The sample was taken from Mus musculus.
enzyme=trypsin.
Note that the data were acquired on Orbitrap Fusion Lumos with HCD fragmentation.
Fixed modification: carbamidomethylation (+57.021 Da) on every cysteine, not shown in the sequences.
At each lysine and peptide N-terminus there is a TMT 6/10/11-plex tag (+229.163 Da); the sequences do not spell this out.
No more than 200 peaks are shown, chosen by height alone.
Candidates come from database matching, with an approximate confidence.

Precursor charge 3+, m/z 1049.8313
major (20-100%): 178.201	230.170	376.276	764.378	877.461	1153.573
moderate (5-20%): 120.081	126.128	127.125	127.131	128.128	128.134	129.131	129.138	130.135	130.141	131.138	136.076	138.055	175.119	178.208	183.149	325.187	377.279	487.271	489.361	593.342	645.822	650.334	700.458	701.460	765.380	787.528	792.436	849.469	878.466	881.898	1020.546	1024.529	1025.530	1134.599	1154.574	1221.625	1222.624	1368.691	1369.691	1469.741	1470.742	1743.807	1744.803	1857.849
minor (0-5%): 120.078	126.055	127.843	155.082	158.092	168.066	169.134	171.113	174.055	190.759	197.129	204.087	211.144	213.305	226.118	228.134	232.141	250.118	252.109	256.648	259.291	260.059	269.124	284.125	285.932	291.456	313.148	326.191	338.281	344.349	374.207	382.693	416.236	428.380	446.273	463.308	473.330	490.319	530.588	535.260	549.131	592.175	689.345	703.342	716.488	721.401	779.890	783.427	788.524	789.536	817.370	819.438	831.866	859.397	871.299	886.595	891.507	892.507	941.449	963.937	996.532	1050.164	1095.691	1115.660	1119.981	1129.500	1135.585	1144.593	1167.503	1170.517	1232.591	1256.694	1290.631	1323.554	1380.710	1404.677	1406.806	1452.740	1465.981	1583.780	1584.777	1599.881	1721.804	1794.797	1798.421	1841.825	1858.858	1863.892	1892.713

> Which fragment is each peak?
- y1+, 175.12
- y2+, 232.14
- y4+, 446.27
- y5+, 593.34
- y6+, 721.40
- y7+, 792.44
- y8+, 891.51
- y9+, 1020.55
- y10+, 1134.60
- y11+, 1221.63
- y12+, 1368.69
- y13+, 1469.74
- y14+, 1583.78
- y15+, 1743.81
- y16+, 1857.85
- b2+, 416.24
- b3+, 487.27
- b4+, 650.33
- b5+, 764.38
- b6+, 877.46
- b7+, 1024.53
- b8+, 1153.57
- b9+, 1290.63
- b9++, 645.82
- b10+, 1404.68
- b14++, 963.94
- y1-NH3+, 158.09
- b17-H2O++, 1119.98
- a6+, 849.47
- a7+, 996.53
- imm. F, 120.08
- imm. Y, 136.08
- tag ion, 230.17
- reporter, 126.13
- reporter, 127.13
- reporter, 127.13
- reporter, 128.13
- reporter, 128.13
- reporter, 129.13
- reporter, 129.14
- reporter, 130.14
- reporter, 130.14
- reporter, 131.14
- b5+ isotope, 765.38
- b6+ isotope, 878.47
- y8+ isotope, 892.51
- b7+ isotope, 1025.53
- b8+ isotope, 1154.57
- y11+ isotope, 1222.62
- y12+ isotope, 1369.69
- y13+ isotope, 1470.74
- y14+ isotope, 1584.78
- y15+ isotope, 1744.80
- y16+ isotope, 1858.86

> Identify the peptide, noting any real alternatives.
GEAYNLFEHNCNTFSNEVAQFLTGR (prob. 99%)

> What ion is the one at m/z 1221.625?
Peak m/z 1221.625 -> y11+: the last 11 residues (SNEVAQFLTGR), charge 1+.